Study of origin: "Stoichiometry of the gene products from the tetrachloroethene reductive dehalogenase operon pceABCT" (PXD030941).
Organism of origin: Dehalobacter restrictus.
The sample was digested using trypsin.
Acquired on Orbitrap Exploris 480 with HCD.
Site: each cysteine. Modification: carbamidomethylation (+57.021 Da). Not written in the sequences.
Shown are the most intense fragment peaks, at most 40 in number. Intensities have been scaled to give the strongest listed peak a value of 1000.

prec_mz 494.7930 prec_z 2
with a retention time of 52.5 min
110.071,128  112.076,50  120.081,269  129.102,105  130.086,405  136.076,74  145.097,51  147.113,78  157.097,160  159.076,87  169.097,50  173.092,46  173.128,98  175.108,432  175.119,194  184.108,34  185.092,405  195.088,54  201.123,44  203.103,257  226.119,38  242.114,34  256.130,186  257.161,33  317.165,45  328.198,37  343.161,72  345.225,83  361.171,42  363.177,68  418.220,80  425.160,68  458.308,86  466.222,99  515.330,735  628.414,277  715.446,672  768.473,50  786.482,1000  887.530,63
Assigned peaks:
145.097,internal-TA-CO
159.076,internal-AS
173.092,internal-TA
173.128,internal-SL-CO
175.108,a2
175.119,y1
185.092,b2-H2O
201.123,internal-SL
203.103,b2
256.130,b3-H2O
257.161,y2-NH3
328.198,y3-NH3
343.161,b4-H2O
345.225,y3
361.171,b4
458.308,y4
515.330,y5
628.414,y6
715.446,y7
768.473,y8-H2O
786.482,y8
887.530,y9
Best candidate: TTASLGLAVR
Estimated confidence: 99%
Formula: C42H77N13O14 | Calculated monoisotopic mass: 987.5713 Da | Error: +0.2 ppm | Explained intensity: 73% | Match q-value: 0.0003 | Precursor neutral mass: 987.571 Da | Residues the ladder does not order: A8-V9